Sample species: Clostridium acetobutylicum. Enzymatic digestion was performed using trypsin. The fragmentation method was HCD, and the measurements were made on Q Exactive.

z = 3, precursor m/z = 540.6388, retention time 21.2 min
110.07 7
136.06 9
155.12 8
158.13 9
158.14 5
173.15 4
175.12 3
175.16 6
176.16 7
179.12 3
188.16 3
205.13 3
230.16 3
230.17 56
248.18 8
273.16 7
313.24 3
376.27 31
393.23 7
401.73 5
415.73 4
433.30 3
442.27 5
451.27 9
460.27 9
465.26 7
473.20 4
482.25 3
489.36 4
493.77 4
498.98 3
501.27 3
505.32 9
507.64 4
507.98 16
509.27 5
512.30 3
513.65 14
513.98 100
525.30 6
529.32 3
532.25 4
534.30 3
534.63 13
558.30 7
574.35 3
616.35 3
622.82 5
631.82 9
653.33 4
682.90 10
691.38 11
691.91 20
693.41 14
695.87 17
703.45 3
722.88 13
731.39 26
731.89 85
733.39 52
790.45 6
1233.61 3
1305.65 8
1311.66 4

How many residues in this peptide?
Number of residues: 7.

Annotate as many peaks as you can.
376.27 y1, 505.32 y2, 691.38 y4, 790.45 y5, 574.35 y6^2, 473.20 b1, 415.73 b2^2, 465.26 b3^2, 493.77 b4^2, 558.30 b5^2, 622.82 b6^2, 616.35 y3-H2O, 507.98 p-H3PO4^3, 534.63 p-H2O^3, 230.17 intact tag

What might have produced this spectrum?
[TMT6plex]-Y[Phospho]K[TMT6plex]VGEEK[TMT6plex]
Confidence in the match: 0.99
Competing matches: none close